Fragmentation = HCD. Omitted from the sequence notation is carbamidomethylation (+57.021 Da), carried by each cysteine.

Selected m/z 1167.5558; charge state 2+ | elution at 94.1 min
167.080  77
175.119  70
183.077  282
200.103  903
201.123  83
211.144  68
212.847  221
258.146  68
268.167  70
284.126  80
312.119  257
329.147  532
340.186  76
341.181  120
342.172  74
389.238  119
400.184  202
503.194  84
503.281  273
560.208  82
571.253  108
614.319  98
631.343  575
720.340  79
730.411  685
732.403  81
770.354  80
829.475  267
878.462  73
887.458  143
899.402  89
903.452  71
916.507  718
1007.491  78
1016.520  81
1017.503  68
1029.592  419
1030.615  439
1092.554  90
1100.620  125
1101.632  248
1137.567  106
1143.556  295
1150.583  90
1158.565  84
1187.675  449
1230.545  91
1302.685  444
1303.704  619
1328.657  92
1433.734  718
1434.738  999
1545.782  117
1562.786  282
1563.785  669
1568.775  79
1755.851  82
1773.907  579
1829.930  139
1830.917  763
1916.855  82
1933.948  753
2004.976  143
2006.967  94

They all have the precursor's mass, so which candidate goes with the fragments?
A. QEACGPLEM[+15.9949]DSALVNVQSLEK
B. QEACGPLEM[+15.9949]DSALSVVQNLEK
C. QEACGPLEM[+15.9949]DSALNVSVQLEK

Select B (QEACGPLEM[+15.9949]DSALSVVQNLEK).

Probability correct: 0.95
Interpreted peaks:
y_3+ 389.238
y_4+ 503.281
y_5+ 631.343
y_6+ 730.411
y_7+ 829.475
y_8+ 916.507
y_9+ 1029.592
y_10+ 1100.620
y_12+ 1302.685
b_3+ 329.147
y_2-H2O+ 258.146
y_5-NH3+ 614.319
b_3-NH3+ 312.119
int GPL 268.167
int PLE 340.186